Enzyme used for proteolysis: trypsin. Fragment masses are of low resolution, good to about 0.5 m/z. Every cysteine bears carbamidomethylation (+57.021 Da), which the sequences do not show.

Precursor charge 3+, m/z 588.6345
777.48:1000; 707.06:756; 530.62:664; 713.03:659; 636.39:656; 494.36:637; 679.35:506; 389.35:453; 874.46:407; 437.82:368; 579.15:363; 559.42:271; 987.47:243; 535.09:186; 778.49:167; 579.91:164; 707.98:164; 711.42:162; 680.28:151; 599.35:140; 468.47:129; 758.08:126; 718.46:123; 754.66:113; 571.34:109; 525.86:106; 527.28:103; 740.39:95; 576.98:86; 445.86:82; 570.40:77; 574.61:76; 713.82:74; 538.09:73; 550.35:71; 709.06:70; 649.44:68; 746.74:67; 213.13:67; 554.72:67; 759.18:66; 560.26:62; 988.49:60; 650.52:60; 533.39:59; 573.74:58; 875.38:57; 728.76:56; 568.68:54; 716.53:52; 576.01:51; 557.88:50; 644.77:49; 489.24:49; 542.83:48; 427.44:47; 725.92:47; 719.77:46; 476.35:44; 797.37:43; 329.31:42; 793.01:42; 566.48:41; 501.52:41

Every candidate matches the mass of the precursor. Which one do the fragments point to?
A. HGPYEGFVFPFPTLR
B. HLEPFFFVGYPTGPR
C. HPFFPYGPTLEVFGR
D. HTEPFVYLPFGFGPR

Option: D; peptide: HTEPFVYLPFGFGPR. Ion matches (b and y): 3 for A, 7 for B, 1 for C and 19 for D.

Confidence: confident, 99%
Peak assignments: 329.31 (y3), 389.35 (y7²⁺), 437.82 (b7²⁺), 445.86 (y8²⁺), 476.35 (y4), 494.36 (b8²⁺), 527.28 (y9²⁺), 533.39 (y5), 542.83 (b9²⁺), 576.98 (y10²⁺), 644.77 (b11²⁺), 711.42 (b6), 718.46 (b12²⁺), 754.66 (y13-H2O²⁺), 777.48 (y7), 778.49 (y7 M+1), 874.46 (b7), 875.38 (b7 M+1), 987.47 (b8), 988.49 (b8 M+1)